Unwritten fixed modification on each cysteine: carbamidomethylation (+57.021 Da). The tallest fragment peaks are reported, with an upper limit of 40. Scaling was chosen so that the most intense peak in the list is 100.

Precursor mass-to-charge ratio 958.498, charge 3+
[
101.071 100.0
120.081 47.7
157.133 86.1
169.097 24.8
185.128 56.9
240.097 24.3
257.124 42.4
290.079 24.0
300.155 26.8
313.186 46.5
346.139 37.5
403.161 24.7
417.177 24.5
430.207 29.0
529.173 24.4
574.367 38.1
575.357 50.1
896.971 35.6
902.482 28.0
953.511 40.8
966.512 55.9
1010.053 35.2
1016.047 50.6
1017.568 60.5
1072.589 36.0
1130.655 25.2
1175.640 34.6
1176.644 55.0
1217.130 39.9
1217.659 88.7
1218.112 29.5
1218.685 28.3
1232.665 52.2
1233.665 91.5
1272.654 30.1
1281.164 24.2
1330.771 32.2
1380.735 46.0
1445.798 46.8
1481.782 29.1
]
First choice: ALQQCELVQNMIDLSISNLEGLRTK - almost certain
Mods: only the fixed ones; Calculated monoisotopic mass: 2872.4787 Da; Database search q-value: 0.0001; Protein: Kinase suppressor of Ras 2 (KSR2, Q6VAB6); Location: 20-44; Organism: Homo sapiens; Observed mass: 2872.472 Da; Residues the ladder does not order: A1-L2, C5-E6, N10-I12, L14-S15, S17-E20, G21-K25
Peak labels:
imm Q: 101.071
a2: 157.133
b2: 185.128
int LEG: 300.155
b3: 313.186
int CEL: 403.161
y5: 574.367
y16++: 902.482
y17++: 966.512
y18++: 1016.047
y9: 1017.568
y19++: 1072.589
y10: 1130.655
y21++: 1217.130
y22-NH3++: 1272.654
y22++: 1281.164
y12: 1330.771
y13: 1445.798

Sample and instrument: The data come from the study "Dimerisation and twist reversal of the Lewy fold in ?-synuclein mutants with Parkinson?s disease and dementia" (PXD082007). The biological source of the sample is Homo sapiens. Sample details: material: brain; extract: sarkosyl-insoluble fraction; method: label-free LC-MS/MS, Q Exactive Plus. Proteolytic enzyme: trypsin. Acquired with HCD fragmentation.